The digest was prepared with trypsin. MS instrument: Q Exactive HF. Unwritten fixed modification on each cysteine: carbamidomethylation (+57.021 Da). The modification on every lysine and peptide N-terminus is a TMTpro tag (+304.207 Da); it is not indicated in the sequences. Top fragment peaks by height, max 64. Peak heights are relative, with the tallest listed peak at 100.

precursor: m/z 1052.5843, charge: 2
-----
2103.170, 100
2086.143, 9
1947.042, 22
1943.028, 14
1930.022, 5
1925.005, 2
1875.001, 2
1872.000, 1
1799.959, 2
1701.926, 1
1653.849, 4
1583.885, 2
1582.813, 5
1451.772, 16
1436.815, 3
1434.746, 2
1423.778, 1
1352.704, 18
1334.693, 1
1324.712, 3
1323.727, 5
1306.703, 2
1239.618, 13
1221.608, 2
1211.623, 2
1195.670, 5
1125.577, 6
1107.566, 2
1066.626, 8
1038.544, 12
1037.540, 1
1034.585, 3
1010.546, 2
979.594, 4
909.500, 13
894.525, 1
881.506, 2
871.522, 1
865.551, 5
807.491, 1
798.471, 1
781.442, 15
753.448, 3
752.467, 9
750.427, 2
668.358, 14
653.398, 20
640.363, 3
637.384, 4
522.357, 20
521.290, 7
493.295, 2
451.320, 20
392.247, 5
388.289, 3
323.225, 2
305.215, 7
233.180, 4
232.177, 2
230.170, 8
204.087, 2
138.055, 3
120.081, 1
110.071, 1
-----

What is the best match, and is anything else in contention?
1. SEFLQESNLVMAK: 99%

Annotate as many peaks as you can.
immonium F = 120.081, whole tag = 305.215, b1+ = 392.247, y1+ = 451.320, a2+ = 493.295, b2+ = 521.290, y2+ = 522.357, a3+ = 640.363, y3+ = 653.398, b3+ = 668.358, y4+ = 752.467, a4+ = 753.448, b4+ = 781.442, y5+ = 865.551, a5+ = 881.506, b5+ = 909.500, y6+ = 979.594, a6+ = 1010.546, b6+ = 1038.544, y7+ = 1066.626, b7-H2O+ = 1107.566, b7+ = 1125.577, y8+ = 1195.670, a8+ = 1211.623, b8-H2O+ = 1221.608, b8+ = 1239.618, y9-NH3+ = 1306.703, y9+ = 1323.727, a9+ = 1324.712, b9-H2O+ = 1334.693, b9+ = 1352.704, a10+ = 1423.778, b10-NH3+ = 1434.746, y10+ = 1436.815, b10+ = 1451.772, b11+ = 1582.813, y11+ = 1583.885, b12+ = 1653.849

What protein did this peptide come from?
Tetratricopeptide repeat protein 7B (Ttc7b, A0A8I6A7F1), residues 93 to 105.

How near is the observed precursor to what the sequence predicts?
The calculated m/z is 1052.5838, so the error is +0.4 ppm.